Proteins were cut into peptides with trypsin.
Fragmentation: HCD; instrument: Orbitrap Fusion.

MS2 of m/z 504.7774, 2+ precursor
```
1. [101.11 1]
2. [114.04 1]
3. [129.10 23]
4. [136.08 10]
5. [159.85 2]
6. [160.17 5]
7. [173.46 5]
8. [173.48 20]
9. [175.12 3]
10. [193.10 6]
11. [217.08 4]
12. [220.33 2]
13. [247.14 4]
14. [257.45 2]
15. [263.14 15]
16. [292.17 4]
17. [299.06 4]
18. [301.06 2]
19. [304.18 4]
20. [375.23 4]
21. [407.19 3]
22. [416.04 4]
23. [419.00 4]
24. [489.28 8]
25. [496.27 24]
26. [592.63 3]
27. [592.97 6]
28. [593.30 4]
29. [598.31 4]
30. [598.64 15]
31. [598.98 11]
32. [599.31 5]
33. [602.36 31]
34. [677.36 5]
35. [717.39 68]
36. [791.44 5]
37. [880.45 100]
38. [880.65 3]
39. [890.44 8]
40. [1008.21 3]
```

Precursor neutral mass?
1007.540 Da; that is (m/z − 1.00728) times 2.

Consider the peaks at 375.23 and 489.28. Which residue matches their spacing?
Observed 114.05, residue mass 114.04, matched to asparagine (N).

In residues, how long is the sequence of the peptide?
Peptide length = 8 residues.

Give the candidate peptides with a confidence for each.
KYDLNISR
Posterior probability: 0.99
Next best: n/a

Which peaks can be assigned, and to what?
a1	101.11
imm. Y	136.08
y1	175.12
b2	292.17
y3	375.23
b3	407.19
y4	489.28
prec-NH3²⁺	496.27
y5	602.36
y6	717.39
y7	880.45

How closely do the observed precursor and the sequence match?
The m/z should be 504.7773 in theory, so the error is +0.3 ppm.